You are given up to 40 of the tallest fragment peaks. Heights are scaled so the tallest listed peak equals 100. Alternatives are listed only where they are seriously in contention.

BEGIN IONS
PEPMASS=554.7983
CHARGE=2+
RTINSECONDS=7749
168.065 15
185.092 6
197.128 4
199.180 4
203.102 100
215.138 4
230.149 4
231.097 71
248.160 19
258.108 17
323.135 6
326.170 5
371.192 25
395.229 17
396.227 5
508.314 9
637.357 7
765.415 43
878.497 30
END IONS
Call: TELGAELFTK, 99%
Calculated monoisotopic mass: 1107.5812 Da
Share of listed intensity explained: 89%
Cleavages seen: 6 of 9
Measured neutral mass: 1107.582 Da
Fragment assignments: a2 203.102, b2 231.097, y7 765.415, y8 878.497, internal ELGA 371.192, y2 248.160, internal GAE 258.108, y3 395.229, y4 508.314, y5 637.357, b3-H2O 326.170, y2-H2O 230.149

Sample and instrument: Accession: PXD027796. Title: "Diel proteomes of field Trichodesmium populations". Sample conditions: organism: Trichodesmium; material: colonies of mixed morphology; setting: open ocean surface, subtropical Atlantic; extract: SDS protein extract, tryptic digest. Proteolytic enzyme: trypsin. For these measurements the instrument was Q Exactive HF.